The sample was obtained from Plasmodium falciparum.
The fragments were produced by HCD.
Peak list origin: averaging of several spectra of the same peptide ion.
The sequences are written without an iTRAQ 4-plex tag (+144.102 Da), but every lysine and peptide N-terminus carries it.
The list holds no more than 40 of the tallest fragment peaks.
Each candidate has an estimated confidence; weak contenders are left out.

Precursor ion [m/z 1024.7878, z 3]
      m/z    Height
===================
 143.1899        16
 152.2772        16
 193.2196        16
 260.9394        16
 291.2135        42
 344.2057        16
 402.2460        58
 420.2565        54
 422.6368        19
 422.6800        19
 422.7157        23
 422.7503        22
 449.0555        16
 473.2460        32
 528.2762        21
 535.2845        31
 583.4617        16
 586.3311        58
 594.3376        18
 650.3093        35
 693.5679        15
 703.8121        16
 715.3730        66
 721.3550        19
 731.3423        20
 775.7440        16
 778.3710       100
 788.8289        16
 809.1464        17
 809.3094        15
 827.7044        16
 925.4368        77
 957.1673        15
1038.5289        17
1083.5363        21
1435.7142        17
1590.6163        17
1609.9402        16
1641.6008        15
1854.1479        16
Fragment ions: 291.2135 [y1], 344.2057 [b2], 402.2460 [y2-H2O], 420.2565 [y2], 473.2460 [b3], 535.2845 [y3], 586.3311 [b4], 650.3093 [y4], 715.3730 [b5], 721.3550 [y5], 778.3710 [y6], 925.4368 [y7], 1038.5289 [y8], 1083.5363 [b9-H3PO4]
Match: QAELEGES[Phospho]LFEEDEGFIFGADDEK (99%)
Mods: phosphorylation on S8; Formula: C126[13C]6H195N28[15N]2O52P; Theoretical neutral mass: 3071.3416 Da; Residues the ladder does not order: Q1-A2, G6-F16